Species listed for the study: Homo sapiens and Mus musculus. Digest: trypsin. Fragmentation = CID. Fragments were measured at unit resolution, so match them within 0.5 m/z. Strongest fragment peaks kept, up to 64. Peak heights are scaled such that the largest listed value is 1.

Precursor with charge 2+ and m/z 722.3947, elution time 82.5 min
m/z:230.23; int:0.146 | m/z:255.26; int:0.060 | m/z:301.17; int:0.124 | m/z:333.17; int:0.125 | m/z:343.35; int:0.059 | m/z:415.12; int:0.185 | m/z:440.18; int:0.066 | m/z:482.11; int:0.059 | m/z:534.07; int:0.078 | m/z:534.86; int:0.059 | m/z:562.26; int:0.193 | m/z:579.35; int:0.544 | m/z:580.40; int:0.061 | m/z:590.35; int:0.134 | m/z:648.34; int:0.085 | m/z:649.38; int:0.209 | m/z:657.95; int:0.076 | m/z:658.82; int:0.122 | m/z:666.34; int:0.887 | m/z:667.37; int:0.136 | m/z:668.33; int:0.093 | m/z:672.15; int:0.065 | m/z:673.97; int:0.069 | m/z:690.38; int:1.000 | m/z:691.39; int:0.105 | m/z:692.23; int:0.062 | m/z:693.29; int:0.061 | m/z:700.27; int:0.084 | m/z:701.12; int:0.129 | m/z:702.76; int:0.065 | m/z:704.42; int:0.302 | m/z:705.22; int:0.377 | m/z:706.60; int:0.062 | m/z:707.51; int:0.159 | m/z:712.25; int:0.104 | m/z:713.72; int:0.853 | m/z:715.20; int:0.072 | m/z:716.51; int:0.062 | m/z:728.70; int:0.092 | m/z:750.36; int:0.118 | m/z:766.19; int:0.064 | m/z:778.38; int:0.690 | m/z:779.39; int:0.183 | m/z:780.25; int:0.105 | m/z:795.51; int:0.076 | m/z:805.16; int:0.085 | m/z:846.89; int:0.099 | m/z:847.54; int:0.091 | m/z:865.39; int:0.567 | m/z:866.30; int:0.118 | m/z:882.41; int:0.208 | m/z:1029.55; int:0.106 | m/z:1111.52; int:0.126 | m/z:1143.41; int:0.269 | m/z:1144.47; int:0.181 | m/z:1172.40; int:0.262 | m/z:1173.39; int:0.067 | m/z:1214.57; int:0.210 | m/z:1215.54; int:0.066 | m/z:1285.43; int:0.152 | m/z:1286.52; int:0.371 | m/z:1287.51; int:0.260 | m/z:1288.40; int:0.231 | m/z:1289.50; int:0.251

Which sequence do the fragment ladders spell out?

Neutral mass 1442.775 Da (precursor m/z 722.3947, 2+).

y-ion series, C-terminus onward, starting at 19.018 (water plus a proton):
y(n) 482.11: +463.09 = a gap, left open
y(n) 579.35: +97.24 = P
y(n) 666.34: +86.99 = S
y(n) 795.51: +129.17 = E
y(n) 882.41: +86.90 = S
y(n) 1029.55: +147.14 = F
y(n) 1143.41: +113.86 = N
From the last y ion to the whole peptide (MH+): 300.37 = A with the terminal +229.16

Start at 1.007 (a proton) and follow the b series from the N-terminus:
b1 301.17: +300.16 = A with the terminal +229.16
b2 415.12: +113.95 = N
b3 562.26: +147.14 = F
b4 649.38: +87.12 = S
b5 778.38: +129.00 = E
b6 865.39: +87.01 = S

Result: (tmt)-ANFSESP<463.09>, incomplete where a mass is shown.

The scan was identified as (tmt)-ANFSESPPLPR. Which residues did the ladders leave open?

463.09: PLPR, 463.291 by calculation
The peptide's calculated mass is 1442.772 Da.

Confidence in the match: 99%
Fragment matches:
| m/z | ion |
|---|---|
| 482.11 | y4 |
| 579.35 | y5 |
| 666.34 | y6 |
| 795.51 | y7 |
| 882.41 | y8 |
| 1029.55 | y9 |
| 1143.41 | y10 |
| 301.17 | b1 |
| 415.12 | b2 |
| 562.26 | b3 |
| 649.38 | b4 |
| 778.38 | b5 |
| 865.39 | b6 |
| 648.34 | y6-H2O |
| 750.36 | a5 |
| 713.72 | prec-H2O²⁺ |
| 580.40 | y5 iso1 |
| 667.37 | y6 iso1 |
| 779.39 | b5 iso1 |
| 866.30 | b6 iso1 |
| 1144.47 | y10 iso1 |